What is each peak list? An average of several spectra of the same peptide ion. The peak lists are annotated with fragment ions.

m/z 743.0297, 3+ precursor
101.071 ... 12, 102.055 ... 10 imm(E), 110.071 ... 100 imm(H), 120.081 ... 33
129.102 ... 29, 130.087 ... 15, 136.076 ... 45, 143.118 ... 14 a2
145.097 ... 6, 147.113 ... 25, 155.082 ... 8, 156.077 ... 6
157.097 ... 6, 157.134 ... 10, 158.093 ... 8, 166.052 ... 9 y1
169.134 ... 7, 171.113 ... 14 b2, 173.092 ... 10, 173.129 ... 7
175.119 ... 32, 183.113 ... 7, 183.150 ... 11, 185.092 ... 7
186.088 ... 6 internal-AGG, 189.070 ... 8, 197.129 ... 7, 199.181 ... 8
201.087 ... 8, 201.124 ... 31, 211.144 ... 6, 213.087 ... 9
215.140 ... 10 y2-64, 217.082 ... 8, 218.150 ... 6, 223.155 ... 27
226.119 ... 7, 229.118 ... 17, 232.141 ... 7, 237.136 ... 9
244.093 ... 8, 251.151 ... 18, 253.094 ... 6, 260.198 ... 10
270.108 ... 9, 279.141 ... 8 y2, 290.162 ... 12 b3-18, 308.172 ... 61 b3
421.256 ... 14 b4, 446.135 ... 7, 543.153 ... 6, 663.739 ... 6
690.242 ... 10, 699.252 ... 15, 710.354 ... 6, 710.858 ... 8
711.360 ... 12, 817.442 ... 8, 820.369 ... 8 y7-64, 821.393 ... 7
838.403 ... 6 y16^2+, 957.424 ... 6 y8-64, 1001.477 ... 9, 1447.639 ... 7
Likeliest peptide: AVHIMGLLSAGGVHSHEDHIM[+15.9949]
Certainty: very likely, 85%
Other possibilities: other, long shot, 15%
Modified residues: oxidation on M21
Chemical formula: C95H151N29O29S2
Order not shown by the fragments: A1-V2, G6-H19

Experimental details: Sample organism: Escherichia coli. Fragmented using HCD.